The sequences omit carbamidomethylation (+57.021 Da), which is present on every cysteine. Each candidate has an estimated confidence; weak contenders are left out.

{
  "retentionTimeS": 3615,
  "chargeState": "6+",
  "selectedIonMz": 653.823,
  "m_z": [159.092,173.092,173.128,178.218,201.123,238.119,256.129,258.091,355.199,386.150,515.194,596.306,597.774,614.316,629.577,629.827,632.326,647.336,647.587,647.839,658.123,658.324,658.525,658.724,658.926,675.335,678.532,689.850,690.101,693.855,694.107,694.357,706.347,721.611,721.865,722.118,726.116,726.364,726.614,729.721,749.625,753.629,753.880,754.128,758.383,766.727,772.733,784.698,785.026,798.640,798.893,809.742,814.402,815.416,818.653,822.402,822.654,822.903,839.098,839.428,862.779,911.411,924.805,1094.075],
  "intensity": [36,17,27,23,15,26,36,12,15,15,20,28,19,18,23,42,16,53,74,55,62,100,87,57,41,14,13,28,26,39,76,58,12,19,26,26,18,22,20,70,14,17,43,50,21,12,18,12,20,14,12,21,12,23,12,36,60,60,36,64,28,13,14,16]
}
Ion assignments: 729.721 y_19^3+ | 839.428 y_22^3+ isotope | 647.839 y_12-H2O^2+ | 159.092 Imm-W | 839.098 y_22^3+ | 256.129 b_3-H2O | 862.779 y_23^3+ | 721.865 y_13-NH3^2+ | 815.416 y_21^3+ | 515.194 int(PCQE) | 614.316 b_7-H2O | 772.733 y_20^3+ | 173.092 b_2 | 1094.075 y_19^2+ | 632.326 b_7 | 355.199 b_4-H2O | 386.150 int(PCQ) | 924.805 y_24^3+
Assignment: ATTVTGTPCQEWAAQEPHSHRIFTPETNPRAGLEK
Match confidence: tentative, 60%

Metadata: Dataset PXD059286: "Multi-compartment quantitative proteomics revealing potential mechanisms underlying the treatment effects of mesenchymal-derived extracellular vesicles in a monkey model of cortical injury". The sample was prepared from Macaca mulatta. Experimental condition: material: depleted plasma; health: cortical injury of primary motor cortex; time: 14 days after injury (before second infusion). Protease: trypsin. Measured on Orbitrap Fusion Lumos (HCD).